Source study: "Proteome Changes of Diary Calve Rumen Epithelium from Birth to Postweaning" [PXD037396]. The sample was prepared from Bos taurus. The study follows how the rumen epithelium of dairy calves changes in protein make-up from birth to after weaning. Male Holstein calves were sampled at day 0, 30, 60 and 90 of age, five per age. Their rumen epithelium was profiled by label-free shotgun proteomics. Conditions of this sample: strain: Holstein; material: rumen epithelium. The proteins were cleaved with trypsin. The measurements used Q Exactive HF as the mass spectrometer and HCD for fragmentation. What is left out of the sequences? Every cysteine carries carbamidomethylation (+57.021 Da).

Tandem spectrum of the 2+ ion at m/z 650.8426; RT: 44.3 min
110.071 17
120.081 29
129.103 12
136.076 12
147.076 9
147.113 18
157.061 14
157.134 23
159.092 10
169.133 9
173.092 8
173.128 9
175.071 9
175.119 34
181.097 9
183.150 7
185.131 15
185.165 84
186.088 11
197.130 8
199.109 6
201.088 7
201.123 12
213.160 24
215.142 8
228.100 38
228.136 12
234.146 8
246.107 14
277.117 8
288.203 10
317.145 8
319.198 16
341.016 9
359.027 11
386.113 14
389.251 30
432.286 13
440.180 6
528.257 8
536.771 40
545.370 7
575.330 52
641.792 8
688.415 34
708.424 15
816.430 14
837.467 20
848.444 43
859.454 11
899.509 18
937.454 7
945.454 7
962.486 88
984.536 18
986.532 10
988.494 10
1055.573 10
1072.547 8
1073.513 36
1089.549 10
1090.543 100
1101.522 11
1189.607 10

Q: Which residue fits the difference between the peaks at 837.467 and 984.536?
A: Taking the difference yields 147.069, in agreement with phenylalanine (F), residue mass 147.068.

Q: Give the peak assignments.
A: 147.113 y1; 319.198 y3; 432.286 y4; 545.370 y5; 708.424 y6; 837.467 y7; 984.536 y8; 1055.573 y9; 175.071 b2; 246.107 b3; 317.145 b4; 129.103 y1-H2O; 201.123 y2-NH3; 157.061 b2-H2O; 228.100 b3-H2O; 147.076 a2; 440.180 internal FEY; 120.081 immonium F; 136.076 immonium Y

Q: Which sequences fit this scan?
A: SSAAFEYIITAK
Conf.: confident

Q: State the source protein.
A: Enoyl-CoA hydratase, mitochondrial (ECHS1, Q58DM8), residues 29 to 40; the same sequence is also encoded elsewhere (other genes: 1).

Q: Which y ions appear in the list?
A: y1, y3, y4, y5, y6, y7, y8 and y9.

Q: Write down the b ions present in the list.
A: b2, b3 and b4.

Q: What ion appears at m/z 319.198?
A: Peak m/z 319.198 -> y3: the last 3 residues (TAK), charge 1+.